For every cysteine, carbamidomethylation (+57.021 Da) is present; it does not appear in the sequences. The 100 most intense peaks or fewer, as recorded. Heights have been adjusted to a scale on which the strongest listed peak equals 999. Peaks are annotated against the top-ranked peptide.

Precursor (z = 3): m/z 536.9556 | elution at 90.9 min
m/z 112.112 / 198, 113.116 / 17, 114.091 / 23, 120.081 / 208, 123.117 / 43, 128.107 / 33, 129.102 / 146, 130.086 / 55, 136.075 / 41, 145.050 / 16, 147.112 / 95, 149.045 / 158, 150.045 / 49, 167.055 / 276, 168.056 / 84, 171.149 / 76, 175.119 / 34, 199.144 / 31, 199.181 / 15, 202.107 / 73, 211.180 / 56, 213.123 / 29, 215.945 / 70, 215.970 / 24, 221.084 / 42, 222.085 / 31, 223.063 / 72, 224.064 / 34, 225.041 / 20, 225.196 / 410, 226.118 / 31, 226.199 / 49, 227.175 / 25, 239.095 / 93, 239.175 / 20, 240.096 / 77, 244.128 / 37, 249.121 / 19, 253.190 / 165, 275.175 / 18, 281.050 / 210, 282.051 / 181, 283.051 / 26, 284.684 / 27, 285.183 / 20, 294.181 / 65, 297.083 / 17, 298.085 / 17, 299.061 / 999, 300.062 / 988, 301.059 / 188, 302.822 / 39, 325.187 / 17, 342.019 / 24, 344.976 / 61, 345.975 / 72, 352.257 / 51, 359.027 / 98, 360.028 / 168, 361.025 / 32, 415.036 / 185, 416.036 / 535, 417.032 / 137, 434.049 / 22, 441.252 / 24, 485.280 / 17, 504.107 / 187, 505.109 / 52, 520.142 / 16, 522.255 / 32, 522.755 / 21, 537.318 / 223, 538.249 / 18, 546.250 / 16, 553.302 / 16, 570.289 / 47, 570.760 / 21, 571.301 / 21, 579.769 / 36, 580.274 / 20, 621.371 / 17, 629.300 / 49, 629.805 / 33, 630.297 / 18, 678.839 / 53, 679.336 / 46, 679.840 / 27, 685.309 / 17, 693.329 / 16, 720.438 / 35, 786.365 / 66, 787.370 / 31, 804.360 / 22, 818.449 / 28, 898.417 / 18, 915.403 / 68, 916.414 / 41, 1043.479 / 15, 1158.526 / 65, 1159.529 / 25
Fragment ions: a1 at 112.112, a1 iso1 at 113.116, F immonium at 120.081, y1-H2O at 129.102, y1-NH3 at 130.086, y1 at 147.112, a2 at 225.196, a2 iso1 at 226.199, b2 at 253.190, y2 at 294.181, b3 at 352.257, y3 at 441.252, y8++ at 522.255, y8++ iso1 at 522.755, y4 at 570.289, y9-H2O++ at 570.760, y9++ at 579.769, y9++ iso1 at 580.274, y10++ at 629.300, y10++ iso1 at 629.805, y11++ at 678.839, y11++ iso1 at 679.336, y11++ iso2 at 679.840, y5 at 685.309, y6 at 786.365, y6 iso1 at 787.370, y7 at 915.403, y7 iso1 at 916.414, y9 at 1158.526, y9 iso1 at 1159.529
What it could be:
#1 (+26)-LLVVDKETDEFFK (leaning)
Measured neutral mass: 1607.845 Da

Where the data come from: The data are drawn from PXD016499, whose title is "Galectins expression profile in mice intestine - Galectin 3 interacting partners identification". The sample analysed here came from Mus musculus. Recorded for this sample: strain: C57BL/6; material: jejunum enterocytes. The protein sample was treated with trypsin for digestion. Peptide fragmentation: HCD.